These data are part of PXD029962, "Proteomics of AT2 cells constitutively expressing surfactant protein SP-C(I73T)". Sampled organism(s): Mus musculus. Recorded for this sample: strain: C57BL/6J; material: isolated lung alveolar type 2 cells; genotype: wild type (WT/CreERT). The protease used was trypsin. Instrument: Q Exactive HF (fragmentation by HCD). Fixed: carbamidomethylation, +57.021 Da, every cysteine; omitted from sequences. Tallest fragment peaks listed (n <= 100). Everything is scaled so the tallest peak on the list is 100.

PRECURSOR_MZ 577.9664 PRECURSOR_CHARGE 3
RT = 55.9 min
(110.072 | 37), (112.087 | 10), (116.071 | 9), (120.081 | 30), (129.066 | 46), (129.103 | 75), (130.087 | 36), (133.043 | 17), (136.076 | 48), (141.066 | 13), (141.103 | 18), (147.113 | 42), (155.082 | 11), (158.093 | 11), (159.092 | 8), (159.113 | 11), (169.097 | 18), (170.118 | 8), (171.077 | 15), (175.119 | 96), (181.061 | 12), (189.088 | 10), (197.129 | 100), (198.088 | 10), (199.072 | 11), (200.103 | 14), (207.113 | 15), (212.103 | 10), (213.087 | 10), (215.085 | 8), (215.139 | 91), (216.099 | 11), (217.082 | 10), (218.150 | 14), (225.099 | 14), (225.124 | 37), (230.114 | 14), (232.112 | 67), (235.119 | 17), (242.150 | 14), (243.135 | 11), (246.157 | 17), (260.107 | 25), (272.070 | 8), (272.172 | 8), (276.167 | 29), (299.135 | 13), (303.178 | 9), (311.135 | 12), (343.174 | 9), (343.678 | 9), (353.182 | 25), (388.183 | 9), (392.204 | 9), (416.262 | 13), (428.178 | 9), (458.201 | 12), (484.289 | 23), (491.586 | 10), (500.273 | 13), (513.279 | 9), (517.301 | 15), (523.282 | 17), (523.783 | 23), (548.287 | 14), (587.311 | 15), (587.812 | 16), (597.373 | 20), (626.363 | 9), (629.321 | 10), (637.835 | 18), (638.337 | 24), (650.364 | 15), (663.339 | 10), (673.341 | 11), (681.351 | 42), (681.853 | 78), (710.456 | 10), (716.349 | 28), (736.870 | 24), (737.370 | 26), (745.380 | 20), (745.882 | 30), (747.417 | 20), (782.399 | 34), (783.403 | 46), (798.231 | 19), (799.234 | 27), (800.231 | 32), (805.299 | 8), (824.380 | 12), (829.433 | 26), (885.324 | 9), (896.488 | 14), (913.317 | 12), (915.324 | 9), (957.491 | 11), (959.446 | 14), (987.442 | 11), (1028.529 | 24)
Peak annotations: y_1 +R (175.119), y_3 +WR (517.301), y_8^2+ (523.282), y_9^2+ +Q (587.311), y_10^2+ +T (637.835), y_11^2+ +S (681.351), y_12^2+ +Q (745.380), b_2 +EL (243.135), y_1-17 (158.093), y_3-17 (500.273), y_4-17 (629.321), y_5-17 (716.349), y_6-17 (829.433), y_7-17 (957.491), y_8-17 (1028.529), y_12-17^2+ (736.870), b_2-18 (225.124), b_3-18 (353.182), a_2 (215.139), int(STQA) (388.183), imm(R-17) (112.087), imm(W) (159.092), y_9^2+ isotope (587.812), y_10^2+ isotope (638.337), y_12-17^2+ isotope (737.370), y_12^2+ isotope (745.882)
Candidate peptides:
  ELQSTQAQLSEWRR 99%
Modifications: none
Elemental formula: C73H118N24O25
Calculated monoisotopic mass: 1730.8700 Da
Backbone bonds with an ion: 7 of 13
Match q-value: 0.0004
Species: Mus musculus
Neutral mass: 1730.877 Da